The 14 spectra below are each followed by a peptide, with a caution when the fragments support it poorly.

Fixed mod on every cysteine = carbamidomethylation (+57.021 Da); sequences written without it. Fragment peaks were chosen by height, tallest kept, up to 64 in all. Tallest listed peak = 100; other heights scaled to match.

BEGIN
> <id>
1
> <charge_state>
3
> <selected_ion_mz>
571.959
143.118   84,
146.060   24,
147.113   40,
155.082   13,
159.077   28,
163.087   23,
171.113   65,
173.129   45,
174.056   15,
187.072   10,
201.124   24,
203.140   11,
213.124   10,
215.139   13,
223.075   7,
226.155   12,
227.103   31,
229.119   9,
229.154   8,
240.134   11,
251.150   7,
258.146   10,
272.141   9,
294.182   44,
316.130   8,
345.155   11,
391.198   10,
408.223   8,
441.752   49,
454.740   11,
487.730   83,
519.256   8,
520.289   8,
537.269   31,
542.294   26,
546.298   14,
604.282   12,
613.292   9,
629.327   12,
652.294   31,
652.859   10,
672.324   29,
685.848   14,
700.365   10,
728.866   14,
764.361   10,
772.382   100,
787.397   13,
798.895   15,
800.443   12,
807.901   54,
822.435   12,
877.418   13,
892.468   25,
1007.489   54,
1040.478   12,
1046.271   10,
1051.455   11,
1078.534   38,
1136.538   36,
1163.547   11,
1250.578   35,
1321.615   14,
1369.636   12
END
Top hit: VASIYRGPFADENFK (firm, 99%)
Bonds covered: 9 of 14
Fragment ions: a2 at 143.118; y1 at 147.113; b2 at 171.113; b3-H2O at 240.134; b3 at 258.146; y2 at 294.182; y3-NH3 at 391.198; y3 at 408.223; y4-H2O at 519.256; SIYR internal at 520.289; y4 at 537.269; y5 at 652.294; y11(2+) at 672.324; y12(2+) at 728.866; y13(2+) at 772.382; y14-H2O(2+) at 798.895; y14(2+) at 807.901; y10-NH3 at 1163.547

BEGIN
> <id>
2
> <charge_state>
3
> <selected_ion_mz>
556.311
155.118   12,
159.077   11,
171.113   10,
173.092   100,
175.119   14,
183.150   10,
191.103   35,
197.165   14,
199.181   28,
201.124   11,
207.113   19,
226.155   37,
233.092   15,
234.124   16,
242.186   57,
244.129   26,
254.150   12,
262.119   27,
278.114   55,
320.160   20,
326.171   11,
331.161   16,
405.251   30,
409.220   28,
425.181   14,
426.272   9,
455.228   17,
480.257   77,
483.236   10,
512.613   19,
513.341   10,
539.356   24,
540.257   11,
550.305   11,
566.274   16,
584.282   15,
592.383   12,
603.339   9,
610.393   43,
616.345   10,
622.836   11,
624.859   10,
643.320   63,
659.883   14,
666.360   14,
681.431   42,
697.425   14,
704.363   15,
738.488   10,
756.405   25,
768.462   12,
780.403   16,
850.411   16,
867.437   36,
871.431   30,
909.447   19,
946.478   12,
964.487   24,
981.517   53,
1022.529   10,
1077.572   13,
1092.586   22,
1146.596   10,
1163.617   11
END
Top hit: LGVVGAAGAGLPESVIWA (tentative, 50%); else other (tentative, 50%)
Fragment ions: b2 at 171.113; a3 at 242.186; b5 at 426.272; precursor-H2O(3+) at 550.305; y6 at 704.363; b13 at 1092.586

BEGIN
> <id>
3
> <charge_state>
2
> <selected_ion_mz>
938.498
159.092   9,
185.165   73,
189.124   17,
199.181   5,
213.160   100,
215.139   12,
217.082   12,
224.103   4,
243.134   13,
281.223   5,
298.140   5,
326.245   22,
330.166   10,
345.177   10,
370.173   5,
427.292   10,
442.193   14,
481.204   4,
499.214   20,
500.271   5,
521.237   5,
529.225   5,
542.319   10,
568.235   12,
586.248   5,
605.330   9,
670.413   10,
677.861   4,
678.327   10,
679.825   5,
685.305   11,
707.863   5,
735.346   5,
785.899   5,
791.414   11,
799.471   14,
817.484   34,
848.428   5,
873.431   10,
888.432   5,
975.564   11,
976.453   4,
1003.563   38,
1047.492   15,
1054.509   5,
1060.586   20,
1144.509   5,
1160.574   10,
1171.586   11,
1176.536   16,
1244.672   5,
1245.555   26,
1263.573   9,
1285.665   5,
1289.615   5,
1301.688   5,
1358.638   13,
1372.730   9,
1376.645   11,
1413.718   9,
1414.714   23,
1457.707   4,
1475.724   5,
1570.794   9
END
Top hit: VLITDKFWGPSGAESVIG (firm, 99%)
Bonds covered: 12 of 17
Fragment ions: W immonium at 159.092; a2 at 185.165; y2 at 189.124; b2 at 213.160; IT internal at 215.139; TD internal at 217.082; b3 at 326.245; ITD internal at 330.166; TDK internal at 345.177; b4 at 427.292; PSGAE internal at 442.193; PSGAES internal at 529.225; b5 at 542.319; b6 at 670.413; b13-H2O(2+) at 677.861; b15-H2O(2+) at 785.899; b7-H2O at 799.471; b7 at 817.484; y10 at 873.431; a8 at 975.564; b8 at 1003.563; b9 at 1060.586; b11 at 1244.672; b12 at 1301.688; b13 at 1372.730; b15-H2O at 1570.794

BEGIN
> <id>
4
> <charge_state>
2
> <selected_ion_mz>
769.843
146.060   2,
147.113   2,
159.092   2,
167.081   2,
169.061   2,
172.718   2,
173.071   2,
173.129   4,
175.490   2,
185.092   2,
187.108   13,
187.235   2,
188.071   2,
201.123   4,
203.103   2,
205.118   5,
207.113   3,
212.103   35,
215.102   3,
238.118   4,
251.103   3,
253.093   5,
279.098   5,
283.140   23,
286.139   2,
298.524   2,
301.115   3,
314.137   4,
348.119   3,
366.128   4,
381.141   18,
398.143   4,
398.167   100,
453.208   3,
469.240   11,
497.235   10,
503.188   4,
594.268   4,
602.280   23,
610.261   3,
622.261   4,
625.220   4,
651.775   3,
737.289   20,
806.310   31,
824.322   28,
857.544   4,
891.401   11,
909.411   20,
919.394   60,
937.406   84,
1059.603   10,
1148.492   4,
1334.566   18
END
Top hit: FSSYHDSIPNADVS (firm, 99%)
Bonds covered: 6 of 13
Fragment ions: SI-CO internal at 173.129; y2-H2O at 187.108; SI internal at 201.123; y2 at 205.118; a2 at 207.113; PN internal at 212.103; DV internal at 215.102; SY internal at 251.103; HD internal at 253.093; PNA internal at 283.140; ADV internal at 286.139; NAD internal at 301.115; PNAD internal at 398.167; HDSI internal at 453.208; PNADV internal at 497.235; SYHD internal at 503.188; a5 at 594.268; y6 at 602.280; b5 at 622.261; b6 at 737.289; b7-H2O at 806.310; b7 at 824.322; a8 at 909.411; b8-H2O at 919.394; b8 at 937.406; b10 at 1148.492; b12 at 1334.566

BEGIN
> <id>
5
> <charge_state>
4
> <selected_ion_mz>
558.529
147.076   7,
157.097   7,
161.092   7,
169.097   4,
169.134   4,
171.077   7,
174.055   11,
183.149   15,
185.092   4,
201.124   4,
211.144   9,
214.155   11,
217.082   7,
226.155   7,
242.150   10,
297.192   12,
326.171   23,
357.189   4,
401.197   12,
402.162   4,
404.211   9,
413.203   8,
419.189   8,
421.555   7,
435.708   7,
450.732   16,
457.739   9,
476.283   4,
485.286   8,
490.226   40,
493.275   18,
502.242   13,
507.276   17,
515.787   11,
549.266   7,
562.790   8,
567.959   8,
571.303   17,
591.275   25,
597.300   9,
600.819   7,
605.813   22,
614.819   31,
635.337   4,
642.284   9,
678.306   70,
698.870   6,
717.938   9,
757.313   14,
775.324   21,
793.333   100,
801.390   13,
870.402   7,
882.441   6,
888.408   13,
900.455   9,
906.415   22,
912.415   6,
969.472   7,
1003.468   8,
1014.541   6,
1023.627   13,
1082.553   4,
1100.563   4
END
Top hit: REAKNSDVLQSPLDSTARDE (firm, 99%)
Bonds covered: 13 of 19
Fragment ions: SP-CO internal at 157.097; PL-CO internal at 183.149; SP internal at 185.092; PL internal at 211.144; LQ-CO internal at 214.155; LQ internal at 242.150; PLD internal at 326.171; b3 at 357.189; b7(2+) at 401.197; y3-NH3 at 402.162; SPLD internal at 413.203; y3 at 419.189; b8(2+) at 450.732; b4 at 485.286; y4 at 490.226; y9(2+) at 502.242; b9(2+) at 507.276; b10-NH3(2+) at 562.790; b10(2+) at 571.303; y5 at 591.275; b11-H2O(2+) at 605.813; b11(2+) at 614.819; y6 at 678.306; y7-H2O at 775.324; y7 at 793.333; b7 at 801.390; b8-H2O at 882.441; y8-H2O at 888.408; b8 at 900.455; y8 at 906.415; y9 at 1003.468

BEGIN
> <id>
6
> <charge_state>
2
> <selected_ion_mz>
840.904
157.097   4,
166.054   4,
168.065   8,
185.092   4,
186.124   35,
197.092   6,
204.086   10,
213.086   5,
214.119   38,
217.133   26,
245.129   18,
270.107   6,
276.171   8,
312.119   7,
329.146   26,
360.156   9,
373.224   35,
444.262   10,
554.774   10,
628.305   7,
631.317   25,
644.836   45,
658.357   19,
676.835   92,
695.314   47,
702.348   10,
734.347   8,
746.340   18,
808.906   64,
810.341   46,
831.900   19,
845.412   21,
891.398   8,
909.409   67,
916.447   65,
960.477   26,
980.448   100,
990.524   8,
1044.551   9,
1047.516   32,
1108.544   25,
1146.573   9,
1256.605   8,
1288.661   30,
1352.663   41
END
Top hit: NVDPFKAVDTNRASM(+15.99) (firm, 99%)
Bonds covered: 9 of 14
Fragment ions: y1 at 166.054; DP-CO internal at 185.092; a2 at 186.124; b2-NH3 at 197.092; DP internal at 213.086; b2 at 214.119; PF-CO internal at 217.133; PF internal at 245.129; FK internal at 276.171; b3-NH3 at 312.119; b3 at 329.146; DPF internal at 360.156; PFK internal at 373.224; PFKA internal at 444.262; y10(2+) at 554.774; y11(2+) at 628.305; y6-CH4SO at 631.317; y12-CH4SO(2+) at 644.836; PFKAVD internal at 658.357; y12(2+) at 676.835; y6 at 695.314; y13-CH4SO(2+) at 702.348; y13(2+) at 734.347; y7-CH4SO at 746.340; precursor-CH4SO(2+) at 808.906; y7 at 810.341; precursor-H2O(2+) at 831.900; y8-CH4SO at 845.412; y8-H2O at 891.398; y8 at 909.409; y9-CH4SO at 916.447; y9 at 980.448; y10 at 1108.544; y12-CH4SO at 1288.661; y12 at 1352.663

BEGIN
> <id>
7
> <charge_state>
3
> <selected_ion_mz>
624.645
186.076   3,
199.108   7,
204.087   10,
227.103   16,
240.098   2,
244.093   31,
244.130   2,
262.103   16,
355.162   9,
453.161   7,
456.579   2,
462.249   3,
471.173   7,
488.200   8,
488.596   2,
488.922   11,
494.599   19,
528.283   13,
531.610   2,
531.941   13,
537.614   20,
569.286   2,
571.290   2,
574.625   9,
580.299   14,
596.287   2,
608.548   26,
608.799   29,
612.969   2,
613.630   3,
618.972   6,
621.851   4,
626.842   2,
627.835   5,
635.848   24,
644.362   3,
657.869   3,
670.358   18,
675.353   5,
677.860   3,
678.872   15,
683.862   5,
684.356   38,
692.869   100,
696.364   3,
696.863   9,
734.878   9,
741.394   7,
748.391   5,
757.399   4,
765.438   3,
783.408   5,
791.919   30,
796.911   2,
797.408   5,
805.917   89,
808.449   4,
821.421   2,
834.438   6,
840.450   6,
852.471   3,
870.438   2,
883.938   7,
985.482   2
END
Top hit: (+42.01)-SLRNRLSKSGENPEQD (good, 90%)
Bonds covered: 4 of 15
Fragment ions: PE-CO internal at 199.108; PE internal at 227.103; y2-H2O at 244.093; y2 at 262.103; PEQ internal at 355.162; y4-NH3 at 471.173; y4 at 488.200; precursor-NH3(3+) at 618.972; b11-H2O(2+) at 626.842; b11(2+) at 635.848; b12-H2O(2+) at 683.862; b12-NH3(2+) at 684.356; b12(2+) at 692.869; b13(2+) at 741.394; b6-NH3 at 765.438; b14-H2O(2+) at 796.911; b14-NH3(2+) at 797.408; b14(2+) at 805.917; b7-NH3 at 852.471

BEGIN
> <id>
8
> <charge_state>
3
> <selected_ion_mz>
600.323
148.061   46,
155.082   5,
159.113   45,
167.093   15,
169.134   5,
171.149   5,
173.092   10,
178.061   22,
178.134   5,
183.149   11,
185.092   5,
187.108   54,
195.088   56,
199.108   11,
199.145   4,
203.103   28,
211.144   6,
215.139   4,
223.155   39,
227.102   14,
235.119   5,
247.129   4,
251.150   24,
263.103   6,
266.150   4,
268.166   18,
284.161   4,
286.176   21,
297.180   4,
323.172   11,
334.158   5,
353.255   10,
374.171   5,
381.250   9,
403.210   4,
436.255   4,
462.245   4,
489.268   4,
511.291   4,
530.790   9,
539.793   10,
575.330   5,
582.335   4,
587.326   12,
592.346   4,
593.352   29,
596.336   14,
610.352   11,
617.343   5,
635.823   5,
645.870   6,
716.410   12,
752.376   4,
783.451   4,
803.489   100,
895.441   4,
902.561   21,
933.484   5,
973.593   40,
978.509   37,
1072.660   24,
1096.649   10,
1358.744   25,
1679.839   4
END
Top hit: GHPGIIPPHATLVFDVE (firm, 99%)
Bonds covered: 9 of 16
Fragment ions: y1 at 148.061; a2 at 167.093; b2 at 195.088; y2 at 247.129; b5 at 462.245; b10(2+) at 489.268; b11-H2O(2+) at 530.790; b11(2+) at 539.793; b6 at 575.330; b12-H2O(2+) at 587.326; b12(2+) at 596.336; b13(2+) at 645.870

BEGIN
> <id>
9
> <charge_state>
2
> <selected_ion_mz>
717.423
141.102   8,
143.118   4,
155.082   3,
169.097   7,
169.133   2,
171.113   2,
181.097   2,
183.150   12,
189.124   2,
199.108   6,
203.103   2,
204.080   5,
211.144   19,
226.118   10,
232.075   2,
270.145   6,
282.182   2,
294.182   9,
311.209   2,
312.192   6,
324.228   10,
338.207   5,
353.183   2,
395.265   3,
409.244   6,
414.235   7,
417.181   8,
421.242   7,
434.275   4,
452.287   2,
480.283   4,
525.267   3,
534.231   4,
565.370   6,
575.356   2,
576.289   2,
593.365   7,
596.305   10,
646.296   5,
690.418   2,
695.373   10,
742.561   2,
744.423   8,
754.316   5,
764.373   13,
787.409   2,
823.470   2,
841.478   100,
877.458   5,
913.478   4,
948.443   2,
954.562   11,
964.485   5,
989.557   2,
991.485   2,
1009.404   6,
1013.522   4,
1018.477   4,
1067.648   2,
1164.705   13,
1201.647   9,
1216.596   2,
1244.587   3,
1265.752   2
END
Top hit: APTPLLPPSATAAVK (good, 90%)
Bonds covered: 6 of 14
Fragment ions: a2 at 141.102; AV-CO internal at 143.118; b2 at 169.097; AV internal at 171.113; PT-H2O internal at 181.097; PL-CO internal at 183.150; PT internal at 199.108; PL internal at 211.144; b3 at 270.145; TPL-H2O internal at 294.182; TPL internal at 312.192; PLL internal at 324.228; PPSA internal at 353.183; PTPL internal at 409.244; y9(2+) at 421.242; a5 at 452.287; b5 at 480.283; PPSATA internal at 525.267; a6 at 565.370; b6-H2O at 575.356; b6 at 593.365; b7 at 690.418; y8 at 744.423; y9-H2O at 823.470; y9 at 841.478; y10 at 954.562; y11 at 1067.648; y12 at 1164.705; y13 at 1265.752

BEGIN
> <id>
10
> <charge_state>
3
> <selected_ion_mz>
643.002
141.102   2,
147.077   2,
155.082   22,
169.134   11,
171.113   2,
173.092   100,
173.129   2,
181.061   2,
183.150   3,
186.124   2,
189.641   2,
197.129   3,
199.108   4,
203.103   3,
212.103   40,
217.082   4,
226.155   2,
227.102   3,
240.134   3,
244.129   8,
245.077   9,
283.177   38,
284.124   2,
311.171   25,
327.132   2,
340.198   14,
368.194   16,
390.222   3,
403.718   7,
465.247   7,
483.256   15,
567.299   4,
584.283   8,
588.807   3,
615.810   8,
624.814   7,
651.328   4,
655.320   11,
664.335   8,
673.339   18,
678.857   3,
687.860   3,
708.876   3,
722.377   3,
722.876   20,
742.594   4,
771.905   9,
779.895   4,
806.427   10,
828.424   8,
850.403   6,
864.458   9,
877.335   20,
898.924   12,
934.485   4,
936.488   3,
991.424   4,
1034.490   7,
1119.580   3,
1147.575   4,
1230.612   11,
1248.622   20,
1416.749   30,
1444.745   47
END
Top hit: DEAKERASFITPVPGGVGP (good, 90%)
Bonds covered: 8 of 18
Fragment ions: y2-H2O at 155.082; PV-CO internal at 169.134; TP-CO internal at 171.113; y2 at 173.092; PV internal at 197.129; TP internal at 199.108; PGG internal at 212.103; a2 at 217.082; b2 at 245.077; y4-H2O at 311.171; PGGVG internal at 368.194; y6 at 483.256; b11-H2O(2+) at 615.810; b11(2+) at 624.814; b12-H2O(2+) at 664.335; b12(2+) at 673.339; b13(2+) at 722.876; b16(2+) at 828.424; b9 at 1034.490; a10 at 1119.580; b10 at 1147.575; b11-H2O at 1230.612; b11 at 1248.622; a13 at 1416.749; b13 at 1444.745

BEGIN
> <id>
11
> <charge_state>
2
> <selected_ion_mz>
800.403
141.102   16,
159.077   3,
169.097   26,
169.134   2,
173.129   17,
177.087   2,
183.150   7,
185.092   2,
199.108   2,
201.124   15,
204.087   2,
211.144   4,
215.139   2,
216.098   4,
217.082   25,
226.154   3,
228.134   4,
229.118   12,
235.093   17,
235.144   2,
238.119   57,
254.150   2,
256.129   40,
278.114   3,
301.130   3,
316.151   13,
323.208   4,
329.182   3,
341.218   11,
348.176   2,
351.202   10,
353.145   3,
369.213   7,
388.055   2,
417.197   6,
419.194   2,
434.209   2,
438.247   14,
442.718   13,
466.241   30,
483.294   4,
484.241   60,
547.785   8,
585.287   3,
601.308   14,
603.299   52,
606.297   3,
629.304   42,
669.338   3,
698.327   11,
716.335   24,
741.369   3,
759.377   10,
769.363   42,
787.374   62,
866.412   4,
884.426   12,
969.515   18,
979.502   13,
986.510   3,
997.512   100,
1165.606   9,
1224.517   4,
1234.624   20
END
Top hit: TNLHYSAPLPASLDT (firm, 99%)
Bonds covered: 12 of 14
Fragment ions: AP-CO internal at 141.102; SA internal at 159.077; AP internal at 169.097; SL-CO internal at 173.129; PL-CO internal at 183.150; SL internal at 201.124; PL internal at 211.144; b2 at 216.098; y2-H2O at 217.082; NL internal at 228.134; LD internal at 229.118; y2 at 235.093; SAP-H2O internal at 238.119; SAP internal at 256.129; HY internal at 301.130; SLD internal at 316.151; b3 at 329.182; y3 at 348.176; SAPL internal at 369.213; y4-H2O at 417.197; YSAP internal at 419.194; a4 at 438.247; b8(2+) at 442.718; b4 at 466.241; PASLD internal at 484.241; b10(2+) at 547.785; y6-H2O at 585.287; a5 at 601.308; y6 at 603.299; b5 at 629.304; b6-H2O at 698.327; b6 at 716.335; y14-NH3(2+) at 741.369; a7 at 759.377; b7-H2O at 769.363; b7 at 787.374; b8-H2O at 866.412; b8 at 884.426; a9 at 969.515; b9-H2O at 979.502; b9 at 997.512; b11 at 1165.606; b12-H2O at 1234.624

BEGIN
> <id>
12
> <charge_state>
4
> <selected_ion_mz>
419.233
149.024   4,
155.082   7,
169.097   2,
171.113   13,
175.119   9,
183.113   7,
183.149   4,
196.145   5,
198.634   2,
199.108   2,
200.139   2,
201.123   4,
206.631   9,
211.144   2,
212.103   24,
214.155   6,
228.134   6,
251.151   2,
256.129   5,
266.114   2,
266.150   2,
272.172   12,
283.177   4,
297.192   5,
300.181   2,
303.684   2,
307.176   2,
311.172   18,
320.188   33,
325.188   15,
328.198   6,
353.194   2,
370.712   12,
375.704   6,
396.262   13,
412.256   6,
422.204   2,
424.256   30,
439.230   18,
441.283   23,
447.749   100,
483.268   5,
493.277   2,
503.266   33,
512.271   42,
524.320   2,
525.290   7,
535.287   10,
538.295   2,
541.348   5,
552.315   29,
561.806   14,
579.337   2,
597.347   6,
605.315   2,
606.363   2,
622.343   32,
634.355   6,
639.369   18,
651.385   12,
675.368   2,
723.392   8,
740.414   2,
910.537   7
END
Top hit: LPNVQVEGPTPNRPR (firm, 99%)
Bonds covered: 10 of 14
Fragment ions: GP internal at 155.082; PT-CO internal at 171.113; y1 at 175.119; a2 at 183.149; PT internal at 199.108; VQ-CO internal at 200.139; b2 at 211.144; PN internal at 212.103; VQ internal at 228.134; GPT internal at 256.129; y2 at 272.172; a3 at 297.192; b3-H2O at 307.176; PNV internal at 311.172; y5(2+) at 320.188; b3 at 325.188; y6(2+) at 370.712; a4 at 396.262; b4 at 424.256; PNVQ internal at 439.230; y8(2+) at 447.749; y9-H2O(2+) at 503.266; y9(2+) at 512.271; a5 at 524.320; y4-NH3 at 525.290; b5-NH3 at 535.287; PNVQV internal at 538.295; b5 at 552.315; y10(2+) at 561.806; y5-NH3 at 622.343; b6-NH3 at 634.355; y5 at 639.369; b6 at 651.385; y12(2+) at 675.368; y6-NH3 at 723.392; y6 at 740.414

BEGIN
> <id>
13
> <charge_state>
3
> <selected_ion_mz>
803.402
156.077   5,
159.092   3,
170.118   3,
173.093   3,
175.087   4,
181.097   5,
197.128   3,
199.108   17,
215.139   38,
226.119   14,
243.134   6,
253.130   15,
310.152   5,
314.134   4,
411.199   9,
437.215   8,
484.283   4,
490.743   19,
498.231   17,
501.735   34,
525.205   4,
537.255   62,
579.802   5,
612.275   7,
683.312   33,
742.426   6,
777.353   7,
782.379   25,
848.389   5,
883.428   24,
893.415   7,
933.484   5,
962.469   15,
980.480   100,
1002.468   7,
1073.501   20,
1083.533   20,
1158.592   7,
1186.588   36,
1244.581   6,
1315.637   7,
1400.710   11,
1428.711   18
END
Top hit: EIPQAERYQEALPTVANSTGPH (firm, 99%)
Bonds covered: 13 of 21
Fragment ions: y1 at 156.077; PT-H2O internal at 181.097; PT internal at 199.108; a2 at 215.139; PQ internal at 226.119; b2 at 243.134; y2 at 253.130; y3 at 310.152; y4 at 411.199; y10(2+) at 490.743; y5 at 498.231; y6 at 612.275; y7 at 683.312; y8 at 782.379; y9 at 883.428; y10-H2O at 962.469; y10 at 980.480; y20(2+) at 1083.533; b10 at 1244.581; b11 at 1315.637; a12 at 1400.710; b12 at 1428.711

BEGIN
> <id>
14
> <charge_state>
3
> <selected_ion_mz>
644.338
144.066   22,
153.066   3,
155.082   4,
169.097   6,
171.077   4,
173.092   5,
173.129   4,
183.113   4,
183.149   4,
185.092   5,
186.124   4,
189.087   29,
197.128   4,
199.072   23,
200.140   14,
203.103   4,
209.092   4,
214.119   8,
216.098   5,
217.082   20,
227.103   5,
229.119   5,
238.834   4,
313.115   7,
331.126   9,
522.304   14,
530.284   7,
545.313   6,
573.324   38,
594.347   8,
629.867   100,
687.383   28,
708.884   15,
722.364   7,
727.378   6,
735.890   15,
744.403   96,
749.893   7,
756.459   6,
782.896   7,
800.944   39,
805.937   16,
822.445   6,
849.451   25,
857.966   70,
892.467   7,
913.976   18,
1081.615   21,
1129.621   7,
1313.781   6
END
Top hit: DTNLNDLGPRALEIYRA (good, 90%)
Bonds covered: 7 of 16
Fragment ions: GP internal at 155.082; a2 at 189.087; b2-H2O at 199.072; TN internal at 216.098; b2 at 217.082; DL internal at 229.119; b3-H2O at 313.115; b3 at 331.126; y4 at 522.304; y10(2+) at 573.324; y11(2+) at 629.867; y12(2+) at 687.383; y13-NH3(2+) at 735.890; y13(2+) at 744.403; y14(2+) at 800.944; y15-NH3(2+) at 849.451; y15(2+) at 857.966

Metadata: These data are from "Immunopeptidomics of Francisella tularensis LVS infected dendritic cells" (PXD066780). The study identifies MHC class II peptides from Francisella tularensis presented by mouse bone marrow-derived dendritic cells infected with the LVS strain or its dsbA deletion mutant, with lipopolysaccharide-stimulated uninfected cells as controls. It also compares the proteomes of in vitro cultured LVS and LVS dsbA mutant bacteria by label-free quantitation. No protease was added before measurement. The data come from Q Exactive.